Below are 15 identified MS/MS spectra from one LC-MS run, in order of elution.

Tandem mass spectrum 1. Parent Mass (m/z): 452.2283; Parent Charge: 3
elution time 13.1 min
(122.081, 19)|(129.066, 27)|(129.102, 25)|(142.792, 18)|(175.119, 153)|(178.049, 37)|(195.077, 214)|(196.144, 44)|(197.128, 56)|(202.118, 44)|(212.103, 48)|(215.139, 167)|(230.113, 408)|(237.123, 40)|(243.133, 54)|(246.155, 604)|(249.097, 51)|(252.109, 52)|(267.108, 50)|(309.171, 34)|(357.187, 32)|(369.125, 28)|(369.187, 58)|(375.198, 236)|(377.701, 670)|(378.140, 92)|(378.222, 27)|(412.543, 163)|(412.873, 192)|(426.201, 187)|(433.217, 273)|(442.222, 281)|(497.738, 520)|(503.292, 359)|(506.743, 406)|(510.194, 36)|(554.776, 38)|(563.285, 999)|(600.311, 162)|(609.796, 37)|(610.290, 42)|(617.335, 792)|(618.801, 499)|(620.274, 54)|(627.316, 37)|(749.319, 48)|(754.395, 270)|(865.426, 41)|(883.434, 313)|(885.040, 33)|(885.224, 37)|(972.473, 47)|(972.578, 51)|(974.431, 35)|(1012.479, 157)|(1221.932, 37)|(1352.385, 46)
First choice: TQIEEHNKEAR
Estimated confidence: firm
Formula: C55H91N19O21
Theoretical neutral mass: 1353.6637 Da
Cleavages seen: 10 of 10
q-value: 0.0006
Annotation: 563.285 y9 2+; 617.335 y5; 377.701 y6 2+; 246.155 y2; 497.738 y8-H2O 2+; 618.801 y10-NH3 2+; 230.113 b2; 506.743 y8 2+; 503.292 y4; 883.434 y7; 442.222 y7 2+; 433.217 y7-H2O 2+; 754.395 y6; 375.198 y3; 215.139 IE-CO internal; 600.311 y5-NH3; 1012.479 y8; 175.119 y1; 369.187 y6-NH3 2+; 243.133 IE internal; 252.109 HN internal; 249.097 EH-H2O internal; 267.108 EH internal; 212.103 b2-H2O; 202.118 a2; 865.426 y7-H2O; 554.776 y9-NH3 2+; 627.316 y10 2+; 510.194 EEHN internal; 309.171 y5 2+; 357.187 y3-H2O

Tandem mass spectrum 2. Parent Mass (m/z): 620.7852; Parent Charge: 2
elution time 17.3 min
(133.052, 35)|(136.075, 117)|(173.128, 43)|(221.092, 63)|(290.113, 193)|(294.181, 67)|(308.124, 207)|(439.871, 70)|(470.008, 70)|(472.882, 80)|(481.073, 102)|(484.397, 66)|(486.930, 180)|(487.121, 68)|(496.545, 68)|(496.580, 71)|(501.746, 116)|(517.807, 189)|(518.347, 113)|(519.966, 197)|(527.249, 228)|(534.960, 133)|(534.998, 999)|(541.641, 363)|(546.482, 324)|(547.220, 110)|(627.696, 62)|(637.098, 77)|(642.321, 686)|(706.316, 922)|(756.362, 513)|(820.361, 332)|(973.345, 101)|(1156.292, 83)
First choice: YGSINPETGM[Oxidation]R
Estimated confidence: good
Formula: C51H81N15O19S
Theoretical neutral mass: 1239.5554 Da
Cleavages seen: 4 of 10
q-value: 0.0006
Annotation: 706.316 y6; 642.321 y6-CH4SO; 756.362 y7-CH4SO; 820.361 y7; 308.124 b3; 290.113 b3-H2O; 136.075 immonium Y; 501.746 y9-H2O 2+; 221.092 b2

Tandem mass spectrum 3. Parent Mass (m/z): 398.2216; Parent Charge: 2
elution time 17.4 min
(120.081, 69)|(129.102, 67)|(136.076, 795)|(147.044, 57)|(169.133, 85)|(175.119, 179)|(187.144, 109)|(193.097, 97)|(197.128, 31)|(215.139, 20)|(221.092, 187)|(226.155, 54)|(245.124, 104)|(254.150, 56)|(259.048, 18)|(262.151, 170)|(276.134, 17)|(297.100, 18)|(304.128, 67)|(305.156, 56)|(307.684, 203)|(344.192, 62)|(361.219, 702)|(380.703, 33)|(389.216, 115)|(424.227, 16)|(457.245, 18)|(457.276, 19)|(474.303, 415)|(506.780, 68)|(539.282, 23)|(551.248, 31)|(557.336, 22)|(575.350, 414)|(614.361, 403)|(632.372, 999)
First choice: YGTIVSR
Estimated confidence: firm
Formula: C35H58N10O11
Theoretical neutral mass: 794.4287 Da
Cleavages seen: 6 of 6
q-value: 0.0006
From protein: WD40 repeat protein (SS50377_18663, V6LM86)
Taxon: Spironucleus salmonicida
Annotation: 632.372 y6; 136.076 immonium Y; 361.219 y3; 474.303 y4; 575.350 y5; 614.361 y6-H2O; 307.684 y6-H2O 2+; 221.092 b2; 175.119 y1; 262.151 y2; 389.216 prec-H2O 2+; 187.144 TI-CO internal; 245.124 y2-NH3; 193.097 a2; 304.128 b3-H2O; 344.192 y3-NH3; 197.128 TI-H2O internal; 557.336 y5-H2O; 215.139 TI internal; 457.276 y4-NH3

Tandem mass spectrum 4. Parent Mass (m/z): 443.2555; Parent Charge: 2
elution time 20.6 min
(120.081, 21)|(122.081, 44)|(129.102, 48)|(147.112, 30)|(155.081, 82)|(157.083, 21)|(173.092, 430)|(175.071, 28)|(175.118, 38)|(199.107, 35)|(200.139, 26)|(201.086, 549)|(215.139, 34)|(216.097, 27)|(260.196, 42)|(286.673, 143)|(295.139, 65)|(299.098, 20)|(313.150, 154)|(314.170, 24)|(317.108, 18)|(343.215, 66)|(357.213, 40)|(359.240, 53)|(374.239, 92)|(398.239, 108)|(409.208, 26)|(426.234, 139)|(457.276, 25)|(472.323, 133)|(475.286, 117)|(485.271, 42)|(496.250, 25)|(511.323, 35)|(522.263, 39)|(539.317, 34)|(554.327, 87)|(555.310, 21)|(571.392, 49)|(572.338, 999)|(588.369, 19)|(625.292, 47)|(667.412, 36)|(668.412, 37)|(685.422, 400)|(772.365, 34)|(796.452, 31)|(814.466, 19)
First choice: AELPTNLK
Estimated confidence: firm
Formula: C39H68N10O13
Theoretical neutral mass: 884.4967 Da
Cleavages seen: 7 of 7
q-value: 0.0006
From protein: Dynein heavy chain (SS50377_11591, V6LUK7)
Taxon: Spironucleus salmonicida
Annotation: 572.338 y5; 201.086 b2; 173.092 a2; 685.422 y6; 313.150 PTN internal; 286.673 y5 2+; 426.234 LPTN internal; 475.286 y4; 374.239 y3; 554.327 y5-H2O; 343.215 y6 2+; 295.139 PTN-H2O internal; 129.102 y1-H2O; 260.196 y2; 357.213 y3-NH3; 667.412 y6-H2O; 199.107 PT internal; 796.452 y7-H2O; 147.112 y1; 216.097 TN internal; 457.276 y4-H2O; 314.170 b3; 555.310 y5-NH3; 814.466 y7

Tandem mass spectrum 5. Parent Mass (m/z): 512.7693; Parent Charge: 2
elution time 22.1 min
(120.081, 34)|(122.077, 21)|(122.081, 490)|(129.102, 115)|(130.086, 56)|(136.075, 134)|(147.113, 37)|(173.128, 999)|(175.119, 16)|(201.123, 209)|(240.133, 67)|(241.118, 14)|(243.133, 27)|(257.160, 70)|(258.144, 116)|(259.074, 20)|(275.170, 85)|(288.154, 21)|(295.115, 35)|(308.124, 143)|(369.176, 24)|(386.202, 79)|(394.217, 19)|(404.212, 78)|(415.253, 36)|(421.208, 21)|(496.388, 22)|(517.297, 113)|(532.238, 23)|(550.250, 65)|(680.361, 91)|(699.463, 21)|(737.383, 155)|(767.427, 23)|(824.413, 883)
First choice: SLSGYLEQK
Estimated confidence: firm
Formula: C45H73N11O16
Theoretical neutral mass: 1023.5237 Da
Cleavages seen: 7 of 8
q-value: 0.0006
Annotation: 173.128 a2; 824.413 y7; 201.123 b2; 737.383 y6; 308.124 SGY internal; 136.075 immonium Y; 258.144 y2-NH3; 129.102 y1-H2O; 517.297 y4; 680.361 y5; 275.170 y2; 386.202 y3-H2O; 404.212 y3; 257.160 y2-H2O; 130.086 y1-NH3; 147.113 y1; 243.133 LE internal; 421.208 LSGY internal; 288.154 b3

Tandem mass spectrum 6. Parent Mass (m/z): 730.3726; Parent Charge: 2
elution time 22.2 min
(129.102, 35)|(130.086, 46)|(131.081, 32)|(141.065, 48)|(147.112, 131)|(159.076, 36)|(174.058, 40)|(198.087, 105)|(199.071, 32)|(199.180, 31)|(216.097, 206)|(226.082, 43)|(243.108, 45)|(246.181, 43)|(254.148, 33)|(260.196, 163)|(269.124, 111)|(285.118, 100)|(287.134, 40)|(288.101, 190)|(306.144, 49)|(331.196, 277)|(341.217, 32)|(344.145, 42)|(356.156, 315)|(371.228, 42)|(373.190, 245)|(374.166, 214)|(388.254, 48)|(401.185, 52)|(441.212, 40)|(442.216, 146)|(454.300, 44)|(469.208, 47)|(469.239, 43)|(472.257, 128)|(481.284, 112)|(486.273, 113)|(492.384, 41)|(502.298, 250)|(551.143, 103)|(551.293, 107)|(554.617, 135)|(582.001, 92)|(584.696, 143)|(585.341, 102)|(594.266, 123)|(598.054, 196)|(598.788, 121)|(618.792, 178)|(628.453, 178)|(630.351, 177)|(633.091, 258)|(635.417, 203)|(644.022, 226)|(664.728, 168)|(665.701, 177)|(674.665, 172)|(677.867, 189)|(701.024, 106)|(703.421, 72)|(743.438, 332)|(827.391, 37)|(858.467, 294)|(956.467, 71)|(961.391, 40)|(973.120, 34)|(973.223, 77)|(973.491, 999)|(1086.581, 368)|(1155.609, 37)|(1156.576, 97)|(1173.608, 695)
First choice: ASQSIDDLQNQIK
Estimated confidence: firm
Formula: C60H102N18O24
Theoretical neutral mass: 1458.7314 Da
Cleavages seen: 11 of 12
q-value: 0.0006
From protein: Dynein heavy chain (SS50377_14661, V6LX80)
Taxon: Spironucleus salmonicida
Annotation: 973.491 y8; 1173.608 y10; 1086.581 y9; 743.438 y6; 356.156 b4-H2O; 858.467 y7; 502.298 y4; 374.166 b4; 216.097 SQ internal; 630.351 y5; 260.196 y2; 147.112 y1; 269.124 b3-H2O; 198.087 SQ-H2O internal; 1156.576 y10-NH3; 956.467 y8-NH3; 141.065 b2-H2O; 388.254 y3; 130.086 y1-NH3; 243.108 QN internal; 469.239 b5-H2O; 344.145 IDD internal; 371.228 y3-NH3; 287.134 b3; 159.076 b2; 129.102 y1-H2O; 131.081 a2

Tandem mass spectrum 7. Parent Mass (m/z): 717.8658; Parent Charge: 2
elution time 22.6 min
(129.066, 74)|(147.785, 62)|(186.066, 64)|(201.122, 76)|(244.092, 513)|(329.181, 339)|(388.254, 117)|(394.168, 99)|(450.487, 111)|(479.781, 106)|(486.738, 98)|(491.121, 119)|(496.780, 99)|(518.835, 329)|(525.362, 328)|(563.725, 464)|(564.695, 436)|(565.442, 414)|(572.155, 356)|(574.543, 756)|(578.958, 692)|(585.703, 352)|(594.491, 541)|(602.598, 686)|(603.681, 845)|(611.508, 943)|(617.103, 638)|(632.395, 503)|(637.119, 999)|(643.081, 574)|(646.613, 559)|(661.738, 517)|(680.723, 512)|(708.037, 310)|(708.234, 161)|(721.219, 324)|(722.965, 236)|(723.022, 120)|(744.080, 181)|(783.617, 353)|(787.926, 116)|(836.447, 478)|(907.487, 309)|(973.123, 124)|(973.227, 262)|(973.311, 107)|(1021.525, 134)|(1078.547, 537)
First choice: AGDIGNAGVYELQK
Estimated confidence: good
Formula: C62H99N17O22
Theoretical neutral mass: 1433.7151 Da
Cleavages seen: 7 of 13
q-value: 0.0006
From protein: T-complex protein 1 subunit gamma (SS50377_18870, V6LBA5)
Taxon: Spironucleus salmonicida
Annotation: 1078.547 y10; 244.092 b3; 836.447 y7; 907.487 y8; 1021.525 y9; 388.254 y3; 129.066 b2

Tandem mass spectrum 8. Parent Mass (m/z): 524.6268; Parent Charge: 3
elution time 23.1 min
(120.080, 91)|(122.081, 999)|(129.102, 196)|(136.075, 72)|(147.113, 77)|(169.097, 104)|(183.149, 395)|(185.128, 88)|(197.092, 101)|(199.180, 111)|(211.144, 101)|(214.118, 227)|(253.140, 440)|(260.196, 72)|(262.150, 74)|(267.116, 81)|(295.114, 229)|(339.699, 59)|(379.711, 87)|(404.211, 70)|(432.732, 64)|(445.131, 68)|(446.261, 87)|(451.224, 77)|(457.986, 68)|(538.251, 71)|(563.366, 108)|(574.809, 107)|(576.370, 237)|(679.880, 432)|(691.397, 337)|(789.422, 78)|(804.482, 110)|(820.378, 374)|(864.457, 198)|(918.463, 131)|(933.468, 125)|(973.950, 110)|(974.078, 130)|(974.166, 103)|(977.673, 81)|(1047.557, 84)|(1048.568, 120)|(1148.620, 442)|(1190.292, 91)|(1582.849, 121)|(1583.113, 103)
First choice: VNPITENIDSTKLK
Estimated confidence: firm
Formula: C68H118N18O24
Theoretical neutral mass: 1570.8566 Da
Cleavages seen: 8 of 13
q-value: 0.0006
From protein: Dynein heavy chain (SS50377_18281, V6LE55)
Taxon: Spironucleus salmonicida
Annotation: 1148.620 y10; 679.880 y12 2+; 691.397 y6; 576.370 y5; 214.118 b2; 129.102 y1-H2O; 804.482 y7; 574.809 y10 2+; 197.092 b2-NH3; 1047.557 y9; 147.113 y1; 260.196 y2

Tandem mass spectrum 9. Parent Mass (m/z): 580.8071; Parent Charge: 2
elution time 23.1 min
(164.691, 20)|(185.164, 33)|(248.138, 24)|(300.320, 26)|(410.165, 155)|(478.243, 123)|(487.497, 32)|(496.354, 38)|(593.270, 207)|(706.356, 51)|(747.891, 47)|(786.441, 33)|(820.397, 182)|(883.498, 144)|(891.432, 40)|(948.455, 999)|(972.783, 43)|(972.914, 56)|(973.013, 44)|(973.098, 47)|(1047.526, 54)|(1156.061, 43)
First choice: LVGANIDTMAR
Estimated confidence: firm
Formula: C48H85N15O16S
Theoretical neutral mass: 1159.6019 Da
Cleavages seen: 7 of 10
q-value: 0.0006
From protein: Dynein heavy chain (SS50377_18281, V6LE55)
Taxon: Spironucleus salmonicida
Annotation: 948.455 y9; 593.270 y5; 820.397 y7; 478.243 y4; 1047.526 y10; 706.356 y6; 891.432 y8; 185.164 a2

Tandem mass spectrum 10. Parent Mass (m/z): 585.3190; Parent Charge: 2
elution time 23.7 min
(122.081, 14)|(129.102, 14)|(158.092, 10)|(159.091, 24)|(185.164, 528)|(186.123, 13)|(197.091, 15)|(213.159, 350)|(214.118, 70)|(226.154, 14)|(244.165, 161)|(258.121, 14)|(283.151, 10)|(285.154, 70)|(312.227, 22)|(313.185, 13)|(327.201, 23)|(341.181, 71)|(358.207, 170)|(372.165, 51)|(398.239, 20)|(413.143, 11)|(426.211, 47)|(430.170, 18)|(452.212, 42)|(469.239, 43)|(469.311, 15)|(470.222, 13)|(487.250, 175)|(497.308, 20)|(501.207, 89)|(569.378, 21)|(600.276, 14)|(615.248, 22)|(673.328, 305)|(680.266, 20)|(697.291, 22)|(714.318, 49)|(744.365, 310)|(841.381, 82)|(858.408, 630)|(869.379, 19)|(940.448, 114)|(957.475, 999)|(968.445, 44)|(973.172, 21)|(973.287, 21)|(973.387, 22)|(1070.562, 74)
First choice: VIVNAWENPK
Estimated confidence: firm
Formula: C54H84N14O15
Theoretical neutral mass: 1168.6241 Da
Cleavages seen: 8 of 9
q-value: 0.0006
From protein: Protein kinase domain-containing protein (SS50377_18364, V6LC62)
Taxon: Spironucleus salmonicida
Annotation: 957.475 y8; 858.408 y7; 185.164 a2; 213.159 b2; 744.365 y6; 673.328 y5; 487.250 y4; 358.207 y3; 244.165 y2; 940.448 y8-NH3; 501.207 NAWE internal; 841.381 y7-NH3; 1070.562 y9; 341.181 y3-NH3; 285.154 VNA internal; 214.118 VN internal; 372.165 NAW internal; 469.239 y4-H2O; 159.091 immonium W; 327.201 IVN internal; 312.227 b3; 497.308 b5; 398.239 IVNA internal; 430.170 WEN internal; 469.311 a5; 226.154 y2-H2O; 258.121 AW internal; 129.102 y1-H2O; 186.123 VN-CO internal; 470.222 y4-NH3

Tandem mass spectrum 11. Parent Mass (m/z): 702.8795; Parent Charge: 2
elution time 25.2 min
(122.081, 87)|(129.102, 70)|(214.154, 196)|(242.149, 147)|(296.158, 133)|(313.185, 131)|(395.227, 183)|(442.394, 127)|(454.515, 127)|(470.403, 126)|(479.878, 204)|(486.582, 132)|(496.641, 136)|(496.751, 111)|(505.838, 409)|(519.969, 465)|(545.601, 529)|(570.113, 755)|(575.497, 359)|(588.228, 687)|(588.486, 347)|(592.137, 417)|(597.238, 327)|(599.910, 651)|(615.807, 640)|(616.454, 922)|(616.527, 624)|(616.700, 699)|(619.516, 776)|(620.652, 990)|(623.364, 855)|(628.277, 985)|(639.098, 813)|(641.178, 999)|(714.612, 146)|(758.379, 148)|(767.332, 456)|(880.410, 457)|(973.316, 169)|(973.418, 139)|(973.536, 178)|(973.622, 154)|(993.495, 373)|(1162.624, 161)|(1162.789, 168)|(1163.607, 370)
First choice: QIAVLLTM[Oxidation]SNNGK
Estimated confidence: good
Formula: C59H105N17O20S
Theoretical neutral mass: 1403.7443 Da
Cleavages seen: 6 of 12
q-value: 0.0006
From protein: Uncharacterized protein (SS50377_17121, V6LF84)
Taxon: Spironucleus salmonicida
Annotation: 880.410 y8; 767.332 y7; 993.495 y9; 1163.607 y11; 214.154 a2; 395.227 b4-NH3; 973.536 b9; 242.149 b2; 296.158 b3-NH3; 313.185 b3; 129.102 y1-H2O

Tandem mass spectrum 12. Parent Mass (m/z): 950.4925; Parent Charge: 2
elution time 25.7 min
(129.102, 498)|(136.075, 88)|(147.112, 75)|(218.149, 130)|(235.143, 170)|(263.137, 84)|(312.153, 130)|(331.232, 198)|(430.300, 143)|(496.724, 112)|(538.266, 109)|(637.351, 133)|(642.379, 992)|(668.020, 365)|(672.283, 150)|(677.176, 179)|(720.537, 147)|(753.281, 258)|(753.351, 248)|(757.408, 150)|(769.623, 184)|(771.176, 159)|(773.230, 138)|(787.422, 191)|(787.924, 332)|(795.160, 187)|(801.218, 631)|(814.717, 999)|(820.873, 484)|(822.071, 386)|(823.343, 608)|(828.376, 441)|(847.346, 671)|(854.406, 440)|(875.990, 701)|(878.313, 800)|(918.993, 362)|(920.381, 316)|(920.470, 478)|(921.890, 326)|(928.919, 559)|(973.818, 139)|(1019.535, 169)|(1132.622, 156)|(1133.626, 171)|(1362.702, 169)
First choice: YVKM[Oxidation]TELVYDPDVIAK
Estimated confidence: firm
Formula: C87H138N18O27S
Theoretical neutral mass: 1898.9700 Da
Cleavages seen: 11 of 15
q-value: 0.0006
From protein: Clathrin heavy chain (SS50377_14164, V6LQ88)
Taxon: Spironucleus salmonicida
Annotation: 642.379 y6; 129.102 y1-H2O; 920.470 y8; 331.232 y3; 1133.626 y10 isotope; 235.143 a2; 1019.535 y9; 1362.702 y12; 1132.622 y10; 757.408 y7; 430.300 y4; 312.153 PDV internal; 218.149 y2; 538.266 b4; 136.075 immonium Y; 263.137 b2; 147.112 y1

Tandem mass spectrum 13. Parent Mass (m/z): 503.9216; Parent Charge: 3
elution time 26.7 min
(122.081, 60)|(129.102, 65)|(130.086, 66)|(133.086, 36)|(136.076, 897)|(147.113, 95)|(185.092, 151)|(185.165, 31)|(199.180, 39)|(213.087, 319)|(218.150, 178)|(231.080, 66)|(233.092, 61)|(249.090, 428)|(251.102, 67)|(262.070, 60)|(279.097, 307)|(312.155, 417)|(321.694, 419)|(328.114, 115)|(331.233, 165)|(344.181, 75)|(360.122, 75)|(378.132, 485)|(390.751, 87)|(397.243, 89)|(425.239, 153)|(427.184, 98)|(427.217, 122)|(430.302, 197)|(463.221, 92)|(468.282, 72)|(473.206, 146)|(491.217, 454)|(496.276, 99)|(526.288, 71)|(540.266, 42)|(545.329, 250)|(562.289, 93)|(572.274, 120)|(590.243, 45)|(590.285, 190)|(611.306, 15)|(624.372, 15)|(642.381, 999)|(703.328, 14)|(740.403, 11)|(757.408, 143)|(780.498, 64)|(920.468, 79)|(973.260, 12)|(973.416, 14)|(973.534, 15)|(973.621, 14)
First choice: M[Oxidation]TELVYDPDVIAK
Estimated confidence: firm
Formula: C67H108N14O23S
Theoretical neutral mass: 1508.7432 Da
Cleavages seen: 11 of 12
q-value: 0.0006
From protein: Clathrin heavy chain (SS50377_14164, V6LQ88)
Taxon: Spironucleus salmonicida
Annotation: 642.381 y6; 136.076 immonium Y; 378.132 b3; 491.217 b4; 249.090 b2; 321.694 y6 2+; 312.155 PDV internal; 213.087 DP internal; 279.097 YD internal; 545.329 y5; 430.302 y4; 590.285 b5; 218.150 y2; 331.233 y3; 425.239 PDVI internal; 185.092 b2-CH4SO; 473.206 b4-H2O; 757.408 y7; 427.217 b4-CH4SO; 572.274 b5-H2O; 328.114 DPD internal; 496.276 PDVIA internal; 427.184 DPDV internal; 147.113 y1; 562.289 a5; 463.221 a4; 920.468 y8; 344.181 TEL internal; 360.122 b3-H2O; 526.288 b5-CH4SO; 251.102 YD-CO internal; 130.086 y1-NH3; 231.080 b2-H2O; 129.102 y1-H2O; 624.372 y6-H2O

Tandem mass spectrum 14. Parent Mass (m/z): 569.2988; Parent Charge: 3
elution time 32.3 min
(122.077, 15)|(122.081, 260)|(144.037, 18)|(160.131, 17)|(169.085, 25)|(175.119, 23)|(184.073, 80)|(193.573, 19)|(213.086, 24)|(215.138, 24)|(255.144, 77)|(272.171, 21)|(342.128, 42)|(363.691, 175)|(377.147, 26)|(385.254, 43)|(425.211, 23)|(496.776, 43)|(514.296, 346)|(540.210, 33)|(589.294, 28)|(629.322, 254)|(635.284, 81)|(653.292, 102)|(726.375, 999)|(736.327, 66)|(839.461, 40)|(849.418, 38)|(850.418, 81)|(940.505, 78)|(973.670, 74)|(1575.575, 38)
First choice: TAGM[Oxidation]YLITIPDELPR
Estimated confidence: firm
Formula: C76H124N18O24S
Theoretical neutral mass: 1704.8757 Da
Cleavages seen: 11 of 14
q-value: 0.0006
From protein: Clathrin heavy chain (SS50377_14164, V6LQ88)
Taxon: Spironucleus salmonicida
Annotation: 726.375 y6; 514.296 y4; 629.322 y5; 363.691 y6 2+; 653.292 b6; 635.284 b6-H2O; 940.505 y8; 255.144 y2-NH3; 385.254 y3; 342.128 PDE internal; 839.461 y7; 849.418 b8-H2O; 540.210 b5; 589.294 b6-CH4SO; 377.147 b4; 213.086 PD internal; 215.138 IT internal; 175.119 y1; 272.171 y2

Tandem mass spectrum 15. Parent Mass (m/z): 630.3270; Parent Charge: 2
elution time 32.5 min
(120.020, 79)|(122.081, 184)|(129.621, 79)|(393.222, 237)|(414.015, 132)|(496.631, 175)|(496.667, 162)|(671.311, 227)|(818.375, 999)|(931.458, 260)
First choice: QSLIFYDFAR
Estimated confidence: good
Formula: C60H86N14O16
Theoretical neutral mass: 1258.6346 Da
Cleavages seen: 4 of 9
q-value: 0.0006
Annotation: 818.375 y6; 931.458 y7; 393.222 y3; 671.311 y5

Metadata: Organism(s): Spironucleus salmonicida. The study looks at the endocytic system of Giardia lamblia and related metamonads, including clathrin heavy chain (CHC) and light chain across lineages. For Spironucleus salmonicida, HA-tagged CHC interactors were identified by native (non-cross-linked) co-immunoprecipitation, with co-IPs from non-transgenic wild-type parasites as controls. The enzyme used for digestion was trypsin. The instrument used was Orbitrap Fusion Lumos.